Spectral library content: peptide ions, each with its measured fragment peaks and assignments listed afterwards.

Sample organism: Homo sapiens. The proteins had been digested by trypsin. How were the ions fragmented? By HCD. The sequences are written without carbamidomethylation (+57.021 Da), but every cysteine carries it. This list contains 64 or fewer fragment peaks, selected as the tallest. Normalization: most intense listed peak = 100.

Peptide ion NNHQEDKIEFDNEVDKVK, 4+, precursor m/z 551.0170
102.06; 72 (Imm-E)
110.07; 33 (Imm-H)
120.08; 57 (Imm-F)
129.10; 96 (y1-H2O+)
130.09; 30 (y1-NH3+)
136.07; 9
147.11; 45 (y1+)
197.13; 9
199.14; 9
207.11; 10
212.07; 12 (b2-NH3+)
226.12; 23
243.13; 10 (internal-IE)
244.13; 24 (internal-DK)
246.18; 28 (y2+)
249.12; 12
294.69; 12 (y5++)
343.20; 20 (internal-VDK)
348.14; 9 (b3-H2O+)
349.12; 13 (b3-NH3+)
350.20; 15 (y6-H2O++)
366.15; 15 (b3+)
374.27; 23 (y3+)
416.23; 12 (y7++)
434.25; 9
442.27; 12 (internal-VDKV)
454.20; 11
489.30; 100 (y4+)
490.23; 9 (b8++)
494.20; 10 (b4+)
495.72; 18
542.26; 9
542.50; 20
542.75; 19
546.24; 9 (b9-NH3++)
546.76; 33 (parent-NH3++++)
547.01; 18 (parent-NH3++++ isotope)
547.27; 20 (y9++)
554.76; 15 (b9++)
588.37; 70 (y5+)
602.80; 9 (y10-H2O++)
611.81; 12 (y10++)
619.78; 9 (b10-NH3++)
623.25; 14 (b5+)
628.29; 11 (b10++)
628.79; 13 (b10++ isotope)
646.31; 9
658.32; 19 (y16+++)
668.35; 11
676.80; 9 (b11-H2O++)
677.28; 18 (b11-NH3++)
685.80; 50 (b11++)
699.40; 14 (y6-H2O+)
717.41; 16 (y6+)
721.25; 10 (b6-NH3+)
734.31; 24 (b12-NH3++)
738.27; 22 (b6+)
742.82; 27 (b12++)
798.84; 12 (b13-NH3++)
807.34; 20 (b13++)
831.45; 9 (y7+)
866.38; 14 (b7+)
876.39; 9
946.48; 9 (y8+)
Chance of being right: 0.99

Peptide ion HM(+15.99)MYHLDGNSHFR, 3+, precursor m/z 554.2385
110.07; 100 (Imm-H)
112.09; 2 (Imm-R-NH3)
129.10; 1
136.08; 2 (Imm-Y)
138.07; 2
158.09; 1 (y1-NH3+)
175.12; 11 (y1+)
193.11; 5
201.12; 1
204.08; 1
221.10; 7 (b2-CH4SO+)
223.16; 1 (internal-HL-CO)
251.15; 2 (internal-HL)
275.13; 2
279.08; 2 (internal-M(+15.99)M)
285.10; 5 (b2+)
301.13; 2 (internal-YH)
312.64; 3
322.19; 4 (y2+)
326.64; 3
334.13; 2
344.64; 6
352.14; 2 (b3-CH4SO+)
358.64; 5 (b5++)
376.19; 2
388.66; 1
416.14; 3 (b3+)
432.17; 3 (internal-MYH)
440.69; 3
442.15; 2 (internal-M(+15.99)MY)
459.25; 4 (y3+)
472.69; 2 (b7++)
482.69; 2
487.21; 3
489.28; 2
508.22; 3
515.21; 8 (b4-CH4SO+)
523.23; 2
524.19; 1
532.91; 2 (parent-CH4SO+++)
541.76; 3 (y9++)
546.28; 7 (y4+)
551.21; 3 (a4+)
579.21; 11 (b4+)
590.33; 3
624.27; 3
652.27; 5 (b5-CH4SO+)
660.32; 4 (y5+)
661.36; 2
688.27; 2 (a5+)
688.81; 2 (y11++)
700.31; 3 (y6-NH3+)
716.27; 8 (b5+)
717.34; 23 (y6+)
730.33; 3 (y12-CH4SO++)
743.32; 2
758.42; 4
762.33; 2 (y12++)
814.36; 3 (y7-H2O+)
815.34; 4 (y7-NH3+)
832.37; 39 (y7+)
928.43; 2 (y8-NH3+)
945.46; 17 (y8+)
1082.51; 3 (y9+)
Chance of being right: 0.90

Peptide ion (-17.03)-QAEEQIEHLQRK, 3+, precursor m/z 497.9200
110.07; 48 (Imm-H)
111.04; 13
120.08; 9
129.06; 17
129.07; 12
129.10; 21 (y1-H2O+)
130.05; 14
130.09; 8 (y1-NH3+)
131.08; 7
136.08; 21
143.12; 6
147.07; 8
147.11; 15 (y1+)
155.08; 100 (a2+)
173.09; 3
175.12; 17
183.08; 64 (b2+)
187.11; 6
195.08; 12
197.13; 14
201.12; 13
213.09; 10
214.16; 6
215.14; 14 (internal-IE-CO)
223.16; 9 (internal-HL-CO)
230.08; 7
240.10; 13 (internal-EQ-H2O)
241.08; 35 (internal-EE-H2O)
243.13; 3 (internal-IE)
249.10; 3
251.15; 10 (internal-HL)
254.15; 5
257.14; 5
258.11; 13 (internal-EQ)
259.09; 16 (internal-EE)
267.11; 11
272.17; 8
284.12; 9 (a3+)
285.14; 10
303.18; 7
303.21; 8 (y2+)
312.12; 18 (b3+)
351.13; 8
369.14; 15
403.23; 5
416.26; 7
431.27; 19 (y3+)
440.24; 9
441.16; 6 (b4+)
455.97; 6
490.23; 7
544.36; 27 (y4+)
553.32; 26
619.30; 7
666.40; 8
681.42; 29 (y5+)
715.32; 9
742.43; 10
751.36; 8
768.40; 7
810.46; 21 (y6+)
828.40; 7
856.52; 5
923.54; 8 (y7+)
Chance of being right: 0.90

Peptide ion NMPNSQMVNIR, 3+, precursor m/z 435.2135
100.11; 14
101.07; 4 (Imm-Q)
102.06; 7
103.02; 4
104.05; 50 (Imm-M)
110.07; 79
115.09; 7
120.08; 50
125.07; 13
129.07; 5
130.09; 6
136.08; 4
139.12; 14
147.11; 11
153.07; 14
159.06; 14
167.08; 12
167.12; 14
170.09; 70
173.13; 4
175.12; 41 (y1+)
183.15; 5
191.12; 22
200.14; 4
201.07; 6
208.95; 12
210.95; 26
212.04; 5
212.10; 38 (internal-PN)
212.95; 12
218.10; 29 (a2+)
240.99; 6
246.09; 13 (b2+)
268.98; 16
271.18; 5 (y2-NH3+)
275.13; 5
281.12; 5 (internal-PNS-H2O)
288.20; 7 (y2+)
298.15; 6
299.14; 21 (internal-PNS)
316.16; 16
371.01; 7
385.22; 12 (y3-NH3+)
395.19; 13
402.25; 86 (y3+)
409.18; 15
410.17; 12
427.19; 16 (internal-PNSQ)
448.18; 4
501.32; 100 (y4+)
541.21; 5
562.32; 4
632.36; 89 (y5+)
654.27; 5 (b6-H2O+)
672.28; 6 (b6+)
673.41; 14
674.41; 24
712.44; 5
723.77; 6
743.39; 7 (y6-NH3+)
743.44; 15
760.41; 4 (y6+)
847.45; 24 (y7+)
961.49; 14 (y8+)
Chance of being right: 0.99